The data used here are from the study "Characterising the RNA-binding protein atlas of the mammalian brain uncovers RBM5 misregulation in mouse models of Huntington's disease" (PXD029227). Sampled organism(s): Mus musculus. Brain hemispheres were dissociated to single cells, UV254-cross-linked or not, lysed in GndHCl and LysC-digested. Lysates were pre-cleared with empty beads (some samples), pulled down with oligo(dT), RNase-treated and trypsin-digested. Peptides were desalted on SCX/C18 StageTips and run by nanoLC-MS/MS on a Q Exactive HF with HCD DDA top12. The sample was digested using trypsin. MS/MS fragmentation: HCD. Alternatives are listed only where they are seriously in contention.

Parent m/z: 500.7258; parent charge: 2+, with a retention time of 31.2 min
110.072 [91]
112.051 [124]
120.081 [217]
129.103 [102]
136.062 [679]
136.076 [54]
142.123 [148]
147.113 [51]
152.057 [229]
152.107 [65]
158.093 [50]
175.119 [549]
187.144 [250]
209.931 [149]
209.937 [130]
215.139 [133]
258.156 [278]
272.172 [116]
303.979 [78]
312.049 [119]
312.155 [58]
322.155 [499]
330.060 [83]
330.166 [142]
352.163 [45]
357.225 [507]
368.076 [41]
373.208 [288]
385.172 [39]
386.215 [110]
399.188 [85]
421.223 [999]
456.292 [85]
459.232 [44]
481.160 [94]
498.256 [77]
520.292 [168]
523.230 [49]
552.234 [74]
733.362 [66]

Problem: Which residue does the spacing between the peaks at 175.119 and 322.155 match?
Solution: The gap comes to 147.036. The residue that fits is methionine (M) with oxidation, residue mass 147.035.

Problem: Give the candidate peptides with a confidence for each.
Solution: LTDC[Trioxidation]VVM[Oxidation]R, probability 90%

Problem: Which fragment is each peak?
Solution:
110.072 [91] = ?
112.051 [124] = ?
120.081 [217] = ?
129.103 [102] = ?
136.062 [679] = ?
136.076 [54] = ?
142.123 [148] = ?
147.113 [51] = ?
152.057 [229] = ?
152.107 [65] = ?
158.093 [50] = y1-NH3+
175.119 [549] = y1+
187.144 [250] = a2+
209.931 [149] = ?
209.937 [130] = ?
215.139 [133] = b2+
258.156 [278] = y2-CH4SO+
272.172 [116] = ?
303.979 [78] = ?
312.049 [119] = ?
312.155 [58] = b3-H2O+
322.155 [499] = y2+
330.060 [83] = ?
330.166 [142] = b3+
352.163 [45] = ?
357.225 [507] = y3-CH4SO+
368.076 [41] = internal TDC[Trioxidation]
373.208 [288] = ?
385.172 [39] = ?
386.215 [110] = ?
399.188 [85] = ?
421.223 [999] = y3+
456.292 [85] = y4-CH4SO+
459.232 [44] = ?
481.160 [94] = b4+
498.256 [77] = ?
520.292 [168] = y4+
523.230 [49] = ?
552.234 [74] = ?
733.362 [66] = ?